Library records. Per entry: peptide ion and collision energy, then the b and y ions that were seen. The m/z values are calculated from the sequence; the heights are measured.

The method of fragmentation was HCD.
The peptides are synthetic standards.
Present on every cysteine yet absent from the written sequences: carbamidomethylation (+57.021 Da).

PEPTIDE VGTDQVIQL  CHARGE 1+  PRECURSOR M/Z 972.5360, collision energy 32
157.097 5 b2
258.145 9 b3
260.160 15 y2
373.172 42 b4
373.245 5 y3
501.230 100 b5
600.299 80 b6
713.383 29 b7
841.441 10 b8

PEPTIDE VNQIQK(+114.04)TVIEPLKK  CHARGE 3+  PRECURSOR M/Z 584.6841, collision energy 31
147.113 14 y1
214.119 37 b2
243.176 3 y4^2
275.208 17 y2
342.177 44 b3
364.239 8 y6^2
388.292 4 y3
413.773 5 y7^2
455.261 18 b4
463.756 4 b7^2
485.345 90 y4
583.320 13 b5
585.366 23 y9^2
614.387 35 y5
649.396 18 y10^2
705.938 37 y11^2
727.471 100 y6
769.967 29 y12^2
825.458 6 b6
826.540 38 y7
826.988 53 y13^2
926.505 10 b7
927.587 40 y8
1025.574 5 b8
1169.725 9 y9
1297.784 7 y10

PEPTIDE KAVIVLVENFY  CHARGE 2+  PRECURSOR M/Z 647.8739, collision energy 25
182.081 62 y1
299.208 10 b3
329.150 49 y2
362.260 4 b7^2
412.292 27 b4
426.781 8 b8^2
443.193 10 y3
483.803 25 b9^2
511.360 59 b5
557.337 53 b10^2
572.235 25 y4
624.444 40 b6
671.304 11 y5
723.513 85 b7
784.388 19 y6
852.555 35 b8
883.456 8 y7
966.598 100 b9
996.540 3 y8
1095.609 1 y9
1113.667 36 b10

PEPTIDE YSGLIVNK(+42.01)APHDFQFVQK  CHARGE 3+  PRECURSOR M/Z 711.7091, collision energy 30
147.113 43 y1
251.103 33 b2
275.171 25 y2
308.124 42 b3
374.240 10 y3
421.208 24 b4
521.308 6 y4
524.764 7 y8^2
534.292 10 b5
573.291 8 y9^2
693.862 10 y11^2
750.883 50 y12^2
796.435 7 y6
800.418 89 y13^2
856.960 53 y14^2
911.462 17 y7
942.012 11 y16^2
985.528 25 y17^2
1145.574 100 y9
1216.611 29 y10

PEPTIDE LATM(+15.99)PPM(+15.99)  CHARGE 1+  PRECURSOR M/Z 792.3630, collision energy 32
263.106 9 y2
286.176 2 b3
360.159 100 y3
433.212 3 b4
507.194 3 y4
530.264 2 b5

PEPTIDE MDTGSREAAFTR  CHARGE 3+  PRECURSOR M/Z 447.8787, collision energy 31
175.119 8 y1
247.075 9 b2
276.167 2 y2
423.235 3 y3
469.246 3 y8^2
494.272 4 y4
497.757 21 y9^2
548.281 98 y10^2
565.309 4 y5
605.794 100 y11^2
694.352 4 y6

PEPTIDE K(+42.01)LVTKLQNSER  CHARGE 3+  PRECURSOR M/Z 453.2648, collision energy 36
175.119 18 y1
284.197 16 b2
304.162 3 y2
383.265 7 b3
391.194 11 y3
437.741 28 y7^2
484.313 1 b4
488.265 20 y8^2
505.237 34 y4
537.799 9 y9^2
594.341 4 y10^2
633.295 62 y5
746.379 100 y6
874.474 29 y7
975.522 32 y8

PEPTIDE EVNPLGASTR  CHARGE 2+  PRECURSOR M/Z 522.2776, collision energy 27
175.119 2 y1
229.118 15 b2
276.167 2 y2
302.674 2 y6^2
343.161 11 b3
351.201 44 y7^2
363.199 11 y3
408.222 25 y8^2
434.236 9 y4
440.214 1 b4
491.257 67 y5
604.341 13 y6
701.394 100 y7
815.437 44 y8

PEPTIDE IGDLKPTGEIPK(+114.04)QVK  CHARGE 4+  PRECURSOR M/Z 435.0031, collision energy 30
147.113 18 y1
171.113 10 b2
246.181 9 y2
286.140 13 b3
357.219 87 y5^2
374.240 9 y3
399.224 3 b4
413.761 5 y6^2
456.245 4 b9^2
522.966 5 y13^3
527.319 3 b5
557.317 1 y9^2
605.843 5 y10^2
616.378 14 y4
669.891 3 y11^2
713.430 100 y5
725.419 1 b7
782.441 3 b8
783.946 1 y13^2
826.515 3 y6
911.483 29 b9
1024.567 4 b10

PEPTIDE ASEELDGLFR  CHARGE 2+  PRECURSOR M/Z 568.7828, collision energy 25
159.076 26 b2
175.119 8 y1
288.119 11 b3
322.187 26 y2
360.706 6 y6^2
417.162 25 b4
435.271 6 y3
489.748 11 y8^2
492.293 50 y4
530.246 10 b5
533.264 13 y9^2
607.320 100 y5
645.273 6 b6
702.294 2 b7
720.404 76 y6
815.378 2 b8
849.446 66 y7
978.489 36 y8
1065.521 6 y9

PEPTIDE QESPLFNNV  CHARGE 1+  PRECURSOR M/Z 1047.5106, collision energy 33
232.129 34 y2
258.108 61 b2
345.140 74 b3
346.172 24 y3
442.193 14 b4
493.241 22 y4
555.277 22 b5
702.346 18 b6
703.377 100 y6
790.409 18 y7
816.389 8 b7
930.432 10 b8